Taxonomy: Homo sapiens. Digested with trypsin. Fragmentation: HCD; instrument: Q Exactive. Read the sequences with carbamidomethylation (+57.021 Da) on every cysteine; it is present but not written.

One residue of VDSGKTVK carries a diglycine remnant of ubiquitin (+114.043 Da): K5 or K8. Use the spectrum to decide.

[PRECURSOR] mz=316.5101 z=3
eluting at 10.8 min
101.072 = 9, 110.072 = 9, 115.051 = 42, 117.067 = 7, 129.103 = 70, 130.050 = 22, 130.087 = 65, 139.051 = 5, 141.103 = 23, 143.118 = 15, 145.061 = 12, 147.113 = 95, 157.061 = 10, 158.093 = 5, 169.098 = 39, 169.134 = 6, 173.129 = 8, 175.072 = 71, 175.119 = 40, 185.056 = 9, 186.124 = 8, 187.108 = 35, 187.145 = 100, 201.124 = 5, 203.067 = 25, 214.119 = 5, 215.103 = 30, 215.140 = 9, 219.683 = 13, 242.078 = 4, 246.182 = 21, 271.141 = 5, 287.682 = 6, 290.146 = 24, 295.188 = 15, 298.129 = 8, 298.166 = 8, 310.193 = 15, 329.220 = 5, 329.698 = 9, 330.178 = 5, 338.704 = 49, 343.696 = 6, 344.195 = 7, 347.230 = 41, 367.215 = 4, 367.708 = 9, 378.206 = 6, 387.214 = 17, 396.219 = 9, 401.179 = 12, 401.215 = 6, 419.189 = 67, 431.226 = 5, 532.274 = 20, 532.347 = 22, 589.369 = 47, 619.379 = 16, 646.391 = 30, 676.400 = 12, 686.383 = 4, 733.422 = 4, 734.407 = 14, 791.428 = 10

The signal assigned to y1 at 147.113, y2 at 246.182 and y3 at 347.230 is compatible with K5 and not with K8. Site: K5. Peptide: VDSGK(gg)TVK.

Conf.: secure
Peaks accounted for: y1 (147.11); y2 (246.18); y3 (347.23); y4 (589.37); y4^2 (295.19); y5 (646.39); y6 (733.42); y6^2 (367.22); b2 (215.10); y1-H2O (129.10); y1-NH3 (130.09); y3-H2O (329.22); a2 (187.11); int(GK(gg)T) (401.22)